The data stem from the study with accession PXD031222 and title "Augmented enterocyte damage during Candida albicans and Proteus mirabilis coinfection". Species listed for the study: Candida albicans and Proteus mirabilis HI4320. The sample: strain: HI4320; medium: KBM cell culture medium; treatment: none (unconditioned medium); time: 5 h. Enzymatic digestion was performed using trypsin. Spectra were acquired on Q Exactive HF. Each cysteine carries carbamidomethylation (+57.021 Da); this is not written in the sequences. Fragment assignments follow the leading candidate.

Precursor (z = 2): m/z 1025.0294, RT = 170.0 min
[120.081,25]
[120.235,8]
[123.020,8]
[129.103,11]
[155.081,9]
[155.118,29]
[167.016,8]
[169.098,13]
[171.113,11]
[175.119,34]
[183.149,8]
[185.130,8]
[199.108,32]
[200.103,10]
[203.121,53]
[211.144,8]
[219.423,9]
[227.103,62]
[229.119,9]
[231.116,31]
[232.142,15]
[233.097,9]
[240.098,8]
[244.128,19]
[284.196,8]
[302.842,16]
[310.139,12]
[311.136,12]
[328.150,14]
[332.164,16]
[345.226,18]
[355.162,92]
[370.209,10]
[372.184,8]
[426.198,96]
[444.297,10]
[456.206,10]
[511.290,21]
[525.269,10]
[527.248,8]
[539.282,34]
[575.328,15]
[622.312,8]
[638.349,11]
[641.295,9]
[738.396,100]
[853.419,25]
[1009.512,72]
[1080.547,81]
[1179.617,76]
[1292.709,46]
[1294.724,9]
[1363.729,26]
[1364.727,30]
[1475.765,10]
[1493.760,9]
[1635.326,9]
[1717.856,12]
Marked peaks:
m/z 175.119: y1
m/z 232.142: y2
m/z 345.226: y3
m/z 444.297: y4
m/z 575.328: y5
m/z 738.396: y6
m/z 853.419: y7
m/z 1009.512: y9
m/z 1080.547: y10
m/z 1179.617: y11
m/z 1292.709: y12
m/z 1363.729: y13
m/z 231.116: b2
m/z 332.164: b3
m/z 638.349: y12-NH3++
m/z 203.121: a2
m/z 171.113: internal VA
m/z 185.130: internal AI
m/z 199.108: internal TP
m/z 200.103: internal QA
m/z 227.103: internal PE
m/z 233.097: internal MT
m/z 284.196: internal AIV
m/z 310.139: internal TPE-H2O
m/z 328.150: internal TPE
m/z 355.162: internal PEQ
m/z 426.198: internal PEQA
m/z 456.206: internal TPEQ
m/z 539.282: internal PEQAI
m/z 1364.727: y13 iso1
Proposed peptide: VMTPEQAIVAGVDYMVIGR
Chance of being right: 0.99
Modified residues: none
Elemental formula: C90H149N23O27S2
Monoisotopic mass: 2048.0435 Da
Precursor error: +0.4 ppm
Explained intensity: 77%
Bonds covered: 14 of 18
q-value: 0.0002
Source protein: Orotidine 5'-phosphate decarboxylase (pyrF, B4EW04)
Residues: 204-222
Species: Proteus mirabilis
Neutral mass: 2048.044 Da
Order not fixed by the main ion series: V1-M2, P4-Q6, G11-V12